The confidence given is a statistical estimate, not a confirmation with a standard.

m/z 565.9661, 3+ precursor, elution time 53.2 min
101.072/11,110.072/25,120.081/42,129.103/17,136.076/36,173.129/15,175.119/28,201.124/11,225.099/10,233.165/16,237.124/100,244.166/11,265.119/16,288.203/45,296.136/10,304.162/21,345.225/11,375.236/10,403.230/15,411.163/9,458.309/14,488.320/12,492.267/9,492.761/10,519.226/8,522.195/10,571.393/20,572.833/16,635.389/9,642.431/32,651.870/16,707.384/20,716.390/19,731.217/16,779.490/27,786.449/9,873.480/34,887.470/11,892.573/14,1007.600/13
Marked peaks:
ion	m/z
immonium H	110.072
immonium Y	136.076
y(1)	175.119
a(2)	237.124
b(2)	265.119
internal-GTH	296.136
y(3)	345.225
internal-GTHD	411.163
y(4)	458.309
y(5)	571.393
y(10)++	572.833
y(6)	642.431
y(12)++	651.870
y(13)-H2O++	707.384
y(13)++	716.390
y(7)	779.490
y(8)	892.573
y(9)	1007.600
Suggested sequence: TYEGTHDIHALILGR
Reliability: 0.99
PTMs: none; Monoisotopic mass: 1694.8740 Da; Mass error: +1.4 ppm; From protein: Glutaryl-CoA dehydrogenase, mitochondrial (GCDH, Q92947); Protein positions: 412-426; Species: Homo sapiens; Observed mass: 1694.876 Da; Residues the ladder does not order: T1-Y2, G4-T5, L13-G14

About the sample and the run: Sample species: Homo sapiens. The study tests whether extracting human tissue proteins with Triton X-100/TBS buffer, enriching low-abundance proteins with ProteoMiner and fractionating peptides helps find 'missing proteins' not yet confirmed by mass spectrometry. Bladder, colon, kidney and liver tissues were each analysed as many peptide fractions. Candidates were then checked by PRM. Experimental condition: material: kidney tissue; method: LC-MS/MS, Q Exactive HF. The peptide ions were fragmented by HCD.